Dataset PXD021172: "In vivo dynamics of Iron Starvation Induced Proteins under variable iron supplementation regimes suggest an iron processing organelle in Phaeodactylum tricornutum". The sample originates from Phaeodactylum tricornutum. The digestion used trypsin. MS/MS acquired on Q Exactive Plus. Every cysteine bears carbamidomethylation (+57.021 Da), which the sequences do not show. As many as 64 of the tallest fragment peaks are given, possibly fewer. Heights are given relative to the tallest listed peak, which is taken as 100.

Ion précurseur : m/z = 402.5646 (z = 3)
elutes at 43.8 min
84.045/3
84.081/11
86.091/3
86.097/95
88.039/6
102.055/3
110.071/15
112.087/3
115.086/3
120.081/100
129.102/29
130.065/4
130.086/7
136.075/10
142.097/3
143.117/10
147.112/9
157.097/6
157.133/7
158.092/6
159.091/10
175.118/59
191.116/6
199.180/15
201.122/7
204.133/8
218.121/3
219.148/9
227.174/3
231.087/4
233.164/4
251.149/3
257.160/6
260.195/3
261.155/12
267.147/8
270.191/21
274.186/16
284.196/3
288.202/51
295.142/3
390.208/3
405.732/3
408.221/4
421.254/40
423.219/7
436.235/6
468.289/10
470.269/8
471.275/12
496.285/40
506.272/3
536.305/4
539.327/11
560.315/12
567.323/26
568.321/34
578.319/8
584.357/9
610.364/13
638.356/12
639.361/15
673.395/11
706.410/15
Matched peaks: 175.118 y1+ +R, 274.186 y2+ +V, 421.254 y3+ +F, 568.321 y4+ +F, 639.361 y5+ +A, 270.191 b2+ +RL, 496.285 b4+ +PE, 567.323 b5+ +A, 638.356 b6+ +A, 158.092 y1-NH3+, 257.160 y2-NH3+, 468.289 a4+, 539.327 a5+, 610.364 a6+, 267.147 internal FF-CO, 295.142 internal FF, 84.045 E-H2O immonium, 86.097 L/I immonium, 102.055 E immonium, 112.087 R-NH3 immonium, 120.081 F immonium
First choice: RLPEAAFFVR, very high
Elemental formula: C57H88N16O13; Backbone bonds with an ion: 7 of 9; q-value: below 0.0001; Source protein: Coatomer subunit beta' (COPbeta2, B7FZS9); Protein positions: 770-779; Taxon: Phaeodactylum tricornutum